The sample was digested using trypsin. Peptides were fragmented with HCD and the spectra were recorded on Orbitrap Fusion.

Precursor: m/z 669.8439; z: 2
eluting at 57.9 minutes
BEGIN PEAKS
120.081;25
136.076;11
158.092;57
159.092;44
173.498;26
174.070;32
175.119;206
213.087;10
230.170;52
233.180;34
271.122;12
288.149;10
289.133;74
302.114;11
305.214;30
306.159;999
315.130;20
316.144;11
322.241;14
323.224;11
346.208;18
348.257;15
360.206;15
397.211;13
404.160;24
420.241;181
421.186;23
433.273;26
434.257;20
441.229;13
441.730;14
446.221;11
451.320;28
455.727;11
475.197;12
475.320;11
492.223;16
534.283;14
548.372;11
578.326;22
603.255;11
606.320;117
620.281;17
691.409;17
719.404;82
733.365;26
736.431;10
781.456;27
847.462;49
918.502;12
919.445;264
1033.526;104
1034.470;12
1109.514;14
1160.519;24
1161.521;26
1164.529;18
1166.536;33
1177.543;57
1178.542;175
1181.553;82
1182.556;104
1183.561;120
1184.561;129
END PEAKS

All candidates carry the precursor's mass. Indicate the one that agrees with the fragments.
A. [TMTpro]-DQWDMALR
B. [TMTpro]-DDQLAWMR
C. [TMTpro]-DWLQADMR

C, which is [TMTpro]-DWLQADMR. The number of matched b and y ions is 3 for A, 6 for B and 13 for C.

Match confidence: 0.99
Fragment annotation:
  175.119 y1
  306.159 y2
  421.186 y3
  492.223 y4
  620.281 y5
  733.365 y6
  919.445 y7
  420.241 b1
  606.320 b2
  719.404 b3
  847.462 b4
  918.502 b5
  1033.526 b6
  158.092 y1-NH3
  288.149 y2-H2O
  289.133 y2-NH3
  404.160 y3-NH3
  475.197 y4-NH3
  603.255 y5-NH3
  578.326 a2
  691.409 a3
  315.130 int QAD
  159.092 immonium W
  305.214 cleaved tag